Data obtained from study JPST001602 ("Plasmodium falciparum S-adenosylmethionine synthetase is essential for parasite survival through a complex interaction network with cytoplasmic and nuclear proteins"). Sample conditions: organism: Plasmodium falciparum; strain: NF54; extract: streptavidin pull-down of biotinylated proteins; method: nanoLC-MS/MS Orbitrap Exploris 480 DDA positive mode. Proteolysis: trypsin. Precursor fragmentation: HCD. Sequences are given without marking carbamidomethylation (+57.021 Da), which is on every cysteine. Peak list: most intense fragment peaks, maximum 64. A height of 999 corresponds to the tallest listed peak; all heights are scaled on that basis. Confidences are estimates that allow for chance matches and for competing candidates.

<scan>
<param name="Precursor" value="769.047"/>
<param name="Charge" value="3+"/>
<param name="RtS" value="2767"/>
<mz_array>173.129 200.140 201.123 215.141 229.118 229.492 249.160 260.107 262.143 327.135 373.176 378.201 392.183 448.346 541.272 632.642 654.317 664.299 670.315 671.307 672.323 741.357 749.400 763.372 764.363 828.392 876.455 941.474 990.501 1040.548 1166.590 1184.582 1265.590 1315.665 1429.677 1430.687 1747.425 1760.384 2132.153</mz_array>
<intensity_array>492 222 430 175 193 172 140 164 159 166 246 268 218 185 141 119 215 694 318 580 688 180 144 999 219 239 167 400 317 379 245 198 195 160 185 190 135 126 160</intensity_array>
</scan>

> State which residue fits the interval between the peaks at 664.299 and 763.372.
Peak-to-peak difference 99.073; matches valine (V), residue mass 99.068.

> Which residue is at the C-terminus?
Lysine (K).

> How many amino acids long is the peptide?
The peptide has 20 residues.

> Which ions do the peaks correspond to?
262.143 → y2
664.299 → y5
763.372 → y6
876.455 → y7
990.501 → y8
1265.590 → y11
201.123 → b2
828.392 → b7
941.474 → b8
1040.548 → b9
1184.582 → b11
1429.677 → b13
373.176 → y3-H2O
1166.590 → b11-H2O
173.129 → a2
229.118 → internal-LD
260.107 → internal-VC
1430.687 → b13 M+1

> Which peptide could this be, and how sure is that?
SLDLFHDLVSGMNIVCLEDK [99%]